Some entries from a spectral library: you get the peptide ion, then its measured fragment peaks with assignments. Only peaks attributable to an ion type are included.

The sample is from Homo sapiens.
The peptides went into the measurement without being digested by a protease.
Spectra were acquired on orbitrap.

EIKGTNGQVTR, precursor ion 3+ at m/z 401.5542
158.093 1012 <y1-17>
175.119 4846 <y1>
186.088 576 <int GQ>
215.140 2040 <a2>
225.124 559 <b2-18>
259.141 2173 <y2-17>
276.167 9999 <y2>
358.211 413 <y3-17>
375.236 9721 <y3>
410.241 2106 <b4-18>
485.282 1263 <y4-18>
486.268 4067 <y4-17>
503.294 1832 <y4>
511.289 2251 <b5-18>
543.290 1814 <y5-17>
560.316 2296 <y5>
625.332 503 <b6-18>
674.358 427 <y6>
682.354 3960 <b7-18>
700.366 666 <b7>
815.403 579 <y8-17>
832.427 977 <y8>
960.524 434 <y9>
Match confidence: 99%